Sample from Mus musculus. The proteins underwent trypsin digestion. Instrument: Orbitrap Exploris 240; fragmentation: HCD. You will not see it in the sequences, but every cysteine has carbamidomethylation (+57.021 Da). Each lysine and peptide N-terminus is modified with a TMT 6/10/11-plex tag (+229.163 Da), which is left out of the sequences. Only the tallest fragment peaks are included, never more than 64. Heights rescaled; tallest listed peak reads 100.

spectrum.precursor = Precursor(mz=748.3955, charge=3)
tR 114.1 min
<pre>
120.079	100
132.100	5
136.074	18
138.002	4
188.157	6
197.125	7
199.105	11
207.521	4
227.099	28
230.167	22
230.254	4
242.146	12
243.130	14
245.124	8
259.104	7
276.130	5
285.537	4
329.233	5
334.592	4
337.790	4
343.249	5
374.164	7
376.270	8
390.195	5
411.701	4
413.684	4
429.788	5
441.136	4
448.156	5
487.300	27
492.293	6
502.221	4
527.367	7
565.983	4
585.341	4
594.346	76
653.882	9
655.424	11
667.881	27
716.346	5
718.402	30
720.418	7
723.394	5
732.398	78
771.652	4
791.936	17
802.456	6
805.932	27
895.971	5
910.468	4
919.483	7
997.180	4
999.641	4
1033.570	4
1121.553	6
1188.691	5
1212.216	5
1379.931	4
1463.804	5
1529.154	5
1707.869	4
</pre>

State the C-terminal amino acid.
L/I = leucine or isoleucine.

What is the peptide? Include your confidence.
LTGKDVN(+0.98)FEFPEFQL, probability 98%

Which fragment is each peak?
120.079 -> immonium F; 132.100 -> y1; 199.105 -> PE-28 internal; 227.099 -> PE internal; 230.167 -> tag ion; 242.146 -> y2-18; 243.130 -> y2-17; 245.124 -> FP internal; 276.130 -> FQ internal; 343.249 -> b1; 374.164 -> EFP internal; 390.195 -> y3-17; 429.788 -> b4^2+; 487.300 -> b5^2+; 502.221 -> PEFQ internal; 585.341 -> b7-18^2+; 594.346 -> b7^2+; 667.881 -> b8^2+; 723.394 -> b9-18^2+; 732.398 -> b9^2+; 805.932 -> b10^2+; 910.468 -> b12-17^2+; 1463.804 -> b9

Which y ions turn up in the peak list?
y1.

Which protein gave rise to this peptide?
Small ribosomal subunit protein eS7 (Rps7, P62082), residues 180 to 194.

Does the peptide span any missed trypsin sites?
The peptide has 1, after K4.

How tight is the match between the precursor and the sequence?
Theoretical m/z = 748.4049, thus error = -12.5 ppm.